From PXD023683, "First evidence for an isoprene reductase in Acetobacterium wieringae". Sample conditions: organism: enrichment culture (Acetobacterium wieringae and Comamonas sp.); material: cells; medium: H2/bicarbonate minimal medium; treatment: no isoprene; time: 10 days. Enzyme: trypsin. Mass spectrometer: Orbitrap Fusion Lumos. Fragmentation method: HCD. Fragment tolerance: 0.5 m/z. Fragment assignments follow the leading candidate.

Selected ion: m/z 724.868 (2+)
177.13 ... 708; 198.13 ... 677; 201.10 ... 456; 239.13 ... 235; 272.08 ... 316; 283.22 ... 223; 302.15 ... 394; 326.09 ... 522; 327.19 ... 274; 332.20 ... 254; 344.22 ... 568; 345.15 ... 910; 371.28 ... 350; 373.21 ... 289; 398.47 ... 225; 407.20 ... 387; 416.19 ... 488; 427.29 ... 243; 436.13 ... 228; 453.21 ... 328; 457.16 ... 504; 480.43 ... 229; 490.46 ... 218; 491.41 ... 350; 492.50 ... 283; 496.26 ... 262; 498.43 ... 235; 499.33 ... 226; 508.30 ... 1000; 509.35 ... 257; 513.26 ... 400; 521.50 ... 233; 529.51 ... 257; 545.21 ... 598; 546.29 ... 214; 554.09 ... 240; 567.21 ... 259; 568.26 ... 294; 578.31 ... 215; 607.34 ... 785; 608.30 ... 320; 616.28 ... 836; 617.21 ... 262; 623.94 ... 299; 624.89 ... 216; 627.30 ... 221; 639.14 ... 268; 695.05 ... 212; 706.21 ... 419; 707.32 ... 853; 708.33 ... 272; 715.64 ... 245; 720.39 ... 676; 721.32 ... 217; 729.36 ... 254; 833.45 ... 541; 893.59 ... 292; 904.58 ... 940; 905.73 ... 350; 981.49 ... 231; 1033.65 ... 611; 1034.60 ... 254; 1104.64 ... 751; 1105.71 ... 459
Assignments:
407.20 y3
508.30 y4
607.34 y5
720.39 y6
833.45 y7
904.58 y8
1033.65 y9
1104.64 y10
345.15 b3
416.19 b4
545.21 b5
616.28 b6
729.36 b7
198.13 b2-18
509.35 y4 iso1
546.29 b5 iso1
608.30 y5 iso1
617.21 b6 iso1
721.32 y6 iso1
905.73 y8 iso1
1034.60 y9 iso1
1105.71 y10 iso1
Likeliest peptide: [Carbamyl]-TAEAEALLVTMEK
Reliability: highly likely, 90%
Alternative assignments: none
Modified residues: carbamylation on the N-terminus
Elemental formula: C61H105N15O23S
Calculated mass: 1447.7228 Da
Measured neutral mass: 1447.721 Da
Order not fixed by the main ion series: T1-E3, M11-K13